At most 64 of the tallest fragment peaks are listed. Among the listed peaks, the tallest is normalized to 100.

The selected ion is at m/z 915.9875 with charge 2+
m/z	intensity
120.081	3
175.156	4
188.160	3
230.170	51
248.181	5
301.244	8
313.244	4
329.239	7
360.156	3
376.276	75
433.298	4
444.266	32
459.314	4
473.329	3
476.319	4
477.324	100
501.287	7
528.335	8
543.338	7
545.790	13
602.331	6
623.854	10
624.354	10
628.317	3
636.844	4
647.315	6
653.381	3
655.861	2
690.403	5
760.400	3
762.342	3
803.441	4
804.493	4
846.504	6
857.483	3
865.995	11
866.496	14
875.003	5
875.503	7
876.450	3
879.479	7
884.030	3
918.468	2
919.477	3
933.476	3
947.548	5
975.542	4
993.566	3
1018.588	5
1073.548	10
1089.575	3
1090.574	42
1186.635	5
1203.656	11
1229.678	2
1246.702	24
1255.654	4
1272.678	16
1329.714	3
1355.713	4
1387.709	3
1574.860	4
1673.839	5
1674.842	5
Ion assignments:
y1 +K(tmt): 376.276
y2 +T: 477.324
y3 +C(triox): 628.317
y9: 1387.709
b1 +(tmt)-V: 329.239
b2 +D: 444.266
b3 +V: 543.338
b4 +F: 690.403
b5 +R: 846.504
b6 +E: 975.542
b7 +D: 1090.574
b7++: 545.790
b8 +L: 1203.656
b8++: 602.331
y2-H2O: 459.314
b7-NH3: 1073.548
b8-NH3: 1186.635
a1: 301.244
a6: 947.548
imm. F: 120.081
cleaved tag: 230.170
Putative peptide: (tmt)-VDVFREDLC(triox)TK(tmt)
Estimated confidence: probable
PTMs: a TMT 6/10/11-plex tag on the N-terminus, trioxidation on C9 and a TMT 6/10/11-plex tag on K11
Calculated mass: 1829.9599 Da
Matched intensity: 63%
Protein match: Proteasome activator complex subunit 1 (PSME1, Q06323)
Position in protein: 14-24
Organism: Homo sapiens
Precursor neutral mass: 1829.960 Da
Residues whose order the peaks leave open: none

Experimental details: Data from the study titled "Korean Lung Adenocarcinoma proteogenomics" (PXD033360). In terms of species, the sample is from Homo sapiens. Recorded for this sample: material: lung tissue; clinical group: never-smoker lung adenocarcinoma without EGFR or ALK alteration; extract: tryptic peptides, high-pH reversed-phase fraction, global proteome; fraction: 12. Digest: trypsin. Spectra were recorded on Q Exactive using HCD fragmentation.